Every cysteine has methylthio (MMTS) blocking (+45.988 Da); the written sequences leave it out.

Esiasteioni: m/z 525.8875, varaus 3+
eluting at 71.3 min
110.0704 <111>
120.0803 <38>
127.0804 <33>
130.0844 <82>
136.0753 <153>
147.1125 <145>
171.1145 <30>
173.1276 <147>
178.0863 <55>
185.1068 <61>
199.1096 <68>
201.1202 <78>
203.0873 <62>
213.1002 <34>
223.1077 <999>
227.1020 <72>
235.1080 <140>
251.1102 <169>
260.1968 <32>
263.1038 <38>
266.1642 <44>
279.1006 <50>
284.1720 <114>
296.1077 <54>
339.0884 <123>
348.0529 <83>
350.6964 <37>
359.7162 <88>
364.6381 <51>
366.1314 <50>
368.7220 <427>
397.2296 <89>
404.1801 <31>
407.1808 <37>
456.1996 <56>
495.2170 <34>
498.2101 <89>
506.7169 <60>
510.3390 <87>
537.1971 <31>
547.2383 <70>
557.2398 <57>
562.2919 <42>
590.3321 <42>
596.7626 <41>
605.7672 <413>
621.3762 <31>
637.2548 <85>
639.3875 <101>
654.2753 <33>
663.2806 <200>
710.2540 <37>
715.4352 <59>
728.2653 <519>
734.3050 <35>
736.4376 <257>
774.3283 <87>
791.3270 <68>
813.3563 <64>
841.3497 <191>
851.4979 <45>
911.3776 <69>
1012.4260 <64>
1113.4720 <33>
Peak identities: 147.1125 y1 +K, 296.1077 y2 +C, 498.2101 y4 +TT, 911.3776 y7 +HFE, 1012.4260 y8 +T, 506.7169 y8^2, 1113.4720 y9 +T, 557.2398 y9^2, 605.7672 y10^2 +P, 404.1801 y10^3, 663.2806 y11^2 +D, 366.1314 b3 +SYD, 130.0844 y1-17, 596.7626 y10-18^2, 654.2753 y11-18^2, 223.1077 a2, 171.1145 int. PT-28, 199.1096 int. PT, 279.1006 int. YD, 110.0704 immonium H, 120.0803 immonium F, 136.0753 immonium Y
Candidates:
1. SYDPTTHFETTCK (99%)
PTMs: only the fixed ones
Chemical formula: C67H98N16O24S2
Backbone bonds with an ion: 8 of 12
Species: Heligmosomoides polygyrus
Measured neutral mass: 1574.641 Da
Order not shown by the fragments: S1-Y2, H7-E9

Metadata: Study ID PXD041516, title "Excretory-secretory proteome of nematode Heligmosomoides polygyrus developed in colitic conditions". Biological source: Heligmosomoides polygyrus bakeri. Sample details: material: excretory-secretory products; time: L4 stage (6 days post infection). Digested with trypsin. MS used: LTQ Orbitrap Elite.